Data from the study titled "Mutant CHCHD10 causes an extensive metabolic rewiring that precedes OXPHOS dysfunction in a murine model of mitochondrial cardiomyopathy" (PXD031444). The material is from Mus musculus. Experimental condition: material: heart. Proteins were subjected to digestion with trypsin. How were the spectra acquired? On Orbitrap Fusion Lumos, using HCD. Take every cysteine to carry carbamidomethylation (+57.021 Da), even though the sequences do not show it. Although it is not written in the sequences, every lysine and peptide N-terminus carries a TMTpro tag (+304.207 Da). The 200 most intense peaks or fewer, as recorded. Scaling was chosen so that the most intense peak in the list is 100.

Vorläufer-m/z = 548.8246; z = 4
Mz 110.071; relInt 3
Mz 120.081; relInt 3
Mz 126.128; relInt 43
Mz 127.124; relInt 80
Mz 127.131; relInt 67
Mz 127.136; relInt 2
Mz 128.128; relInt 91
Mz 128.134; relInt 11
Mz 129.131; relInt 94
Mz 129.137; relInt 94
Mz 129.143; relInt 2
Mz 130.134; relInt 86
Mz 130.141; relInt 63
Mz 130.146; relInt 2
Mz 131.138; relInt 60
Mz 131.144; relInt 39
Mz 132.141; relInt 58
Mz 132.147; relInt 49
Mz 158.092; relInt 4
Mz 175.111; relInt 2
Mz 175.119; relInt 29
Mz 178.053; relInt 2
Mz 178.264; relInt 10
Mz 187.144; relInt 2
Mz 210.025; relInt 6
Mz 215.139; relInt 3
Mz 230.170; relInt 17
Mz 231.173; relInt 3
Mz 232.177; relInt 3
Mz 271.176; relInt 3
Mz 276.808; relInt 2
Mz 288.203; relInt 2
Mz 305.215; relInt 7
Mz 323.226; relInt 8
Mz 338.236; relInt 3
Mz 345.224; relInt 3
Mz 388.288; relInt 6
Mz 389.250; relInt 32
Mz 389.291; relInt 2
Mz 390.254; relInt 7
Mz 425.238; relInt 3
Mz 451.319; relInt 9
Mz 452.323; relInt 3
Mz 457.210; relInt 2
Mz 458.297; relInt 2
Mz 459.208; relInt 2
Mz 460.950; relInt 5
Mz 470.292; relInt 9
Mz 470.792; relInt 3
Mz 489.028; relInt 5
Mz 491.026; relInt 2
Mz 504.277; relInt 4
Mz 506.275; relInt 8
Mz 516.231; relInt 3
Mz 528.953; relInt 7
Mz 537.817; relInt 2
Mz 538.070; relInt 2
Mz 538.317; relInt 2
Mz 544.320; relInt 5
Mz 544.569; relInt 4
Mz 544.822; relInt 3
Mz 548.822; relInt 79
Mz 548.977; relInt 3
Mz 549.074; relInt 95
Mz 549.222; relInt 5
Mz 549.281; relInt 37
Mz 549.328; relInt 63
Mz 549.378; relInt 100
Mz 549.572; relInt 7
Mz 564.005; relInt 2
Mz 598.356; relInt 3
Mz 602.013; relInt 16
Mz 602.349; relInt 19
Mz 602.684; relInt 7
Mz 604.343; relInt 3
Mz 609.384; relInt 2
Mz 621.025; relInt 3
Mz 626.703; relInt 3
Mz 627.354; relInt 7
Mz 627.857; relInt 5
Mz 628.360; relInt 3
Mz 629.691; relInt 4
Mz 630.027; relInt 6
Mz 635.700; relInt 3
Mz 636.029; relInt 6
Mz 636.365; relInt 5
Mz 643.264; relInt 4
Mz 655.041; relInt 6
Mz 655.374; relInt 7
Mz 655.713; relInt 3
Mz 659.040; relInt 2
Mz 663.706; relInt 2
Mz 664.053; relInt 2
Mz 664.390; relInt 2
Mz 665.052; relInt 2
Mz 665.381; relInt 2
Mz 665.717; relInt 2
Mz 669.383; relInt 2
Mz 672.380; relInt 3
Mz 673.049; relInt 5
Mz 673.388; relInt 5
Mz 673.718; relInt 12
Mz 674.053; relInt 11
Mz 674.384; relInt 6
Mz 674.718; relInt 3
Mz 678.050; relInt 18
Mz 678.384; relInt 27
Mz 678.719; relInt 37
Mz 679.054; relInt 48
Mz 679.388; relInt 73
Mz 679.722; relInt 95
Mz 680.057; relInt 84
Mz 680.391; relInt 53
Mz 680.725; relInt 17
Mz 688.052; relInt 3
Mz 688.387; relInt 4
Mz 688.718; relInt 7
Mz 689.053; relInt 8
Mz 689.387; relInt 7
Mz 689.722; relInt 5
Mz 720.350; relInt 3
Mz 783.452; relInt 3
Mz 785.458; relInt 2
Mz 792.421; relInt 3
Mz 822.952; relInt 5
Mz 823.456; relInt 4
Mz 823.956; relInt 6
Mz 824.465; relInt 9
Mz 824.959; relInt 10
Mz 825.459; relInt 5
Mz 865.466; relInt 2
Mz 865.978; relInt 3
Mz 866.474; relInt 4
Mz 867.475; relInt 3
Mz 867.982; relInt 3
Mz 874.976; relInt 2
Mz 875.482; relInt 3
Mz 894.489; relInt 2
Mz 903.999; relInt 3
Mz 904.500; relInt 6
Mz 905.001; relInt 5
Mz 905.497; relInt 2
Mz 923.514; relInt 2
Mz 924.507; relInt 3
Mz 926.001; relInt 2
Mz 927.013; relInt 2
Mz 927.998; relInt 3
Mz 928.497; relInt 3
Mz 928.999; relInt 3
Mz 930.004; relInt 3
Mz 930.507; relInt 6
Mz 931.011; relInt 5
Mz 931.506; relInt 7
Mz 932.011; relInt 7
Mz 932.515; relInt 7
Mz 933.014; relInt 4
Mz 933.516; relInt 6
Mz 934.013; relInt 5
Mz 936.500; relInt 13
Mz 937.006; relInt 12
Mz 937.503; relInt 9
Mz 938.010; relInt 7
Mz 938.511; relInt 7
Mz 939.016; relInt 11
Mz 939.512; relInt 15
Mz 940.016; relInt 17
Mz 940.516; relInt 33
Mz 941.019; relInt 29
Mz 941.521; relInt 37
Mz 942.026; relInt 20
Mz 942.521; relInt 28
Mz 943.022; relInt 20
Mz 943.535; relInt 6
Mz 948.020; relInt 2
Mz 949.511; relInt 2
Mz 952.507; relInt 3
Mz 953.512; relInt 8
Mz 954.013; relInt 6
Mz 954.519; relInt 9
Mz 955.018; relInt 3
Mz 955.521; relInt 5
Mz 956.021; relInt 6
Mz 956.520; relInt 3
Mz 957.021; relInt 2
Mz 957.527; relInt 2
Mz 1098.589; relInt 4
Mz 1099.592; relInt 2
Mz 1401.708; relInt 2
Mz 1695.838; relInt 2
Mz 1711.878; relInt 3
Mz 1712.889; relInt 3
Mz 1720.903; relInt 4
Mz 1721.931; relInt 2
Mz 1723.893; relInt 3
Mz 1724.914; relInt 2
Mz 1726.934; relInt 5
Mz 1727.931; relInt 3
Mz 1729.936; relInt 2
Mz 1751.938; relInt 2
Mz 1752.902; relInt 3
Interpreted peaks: 126.13 [tag reporter], 127.12 [tag reporter], 127.13 [tag reporter], 127.14 [tag reporter], 128.13 [tag reporter], 128.13 [tag reporter], 129.13 [tag reporter], 129.14 [tag reporter], 129.14 [tag reporter], 130.13 [tag reporter], 130.14 [tag reporter], 130.15 [tag reporter], 131.14 [tag reporter], 131.14 [tag reporter], 132.14 [tag reporter], 132.15 [tag reporter], 158.09 [y1-NH3], 175.12 [y1], 271.18 [y2-NH3], 288.20 [y2], 305.22 [tag ion], 389.25 [y3], 390.25 [y3 M+1], 470.29 [b3++], 470.79 [b3++ M+1], 504.28 [y4], 544.32 [p-H2O++++], 544.57 [p-NH3++++], 544.82 [p-NH3++++ M+1], 548.82 [p++++], 549.07 [p++++ M+1], 549.33 [p++++ M+2], 602.01 [b8+++], 602.35 [b8+++ M+1], 602.68 [b8+++ M+2], 627.35 [y8++], 627.86 [y8++ M+1], 628.36 [y8++ M+2], 635.70 [b9+++], 636.03 [b9+++ M+1], 636.37 [b9+++ M+2], 720.35 [y6]
Peptide candidates:
#1 SKDKTSEDTIR, probability 0.99
Monoisotopic mass: 2191.2630 Da; Precursor mass error: +2.9 ppm; Bond coverage: 6 of 10; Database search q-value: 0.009; Protein match: Ribosome-recycling factor, mitochondrial (Mrrf, Q9D6S7); Residues: 222-232; Species: Mus musculus; Observed mass: 2191.269 Da; Order not shown by the fragments: S1-D3, K4-T5, S6-E7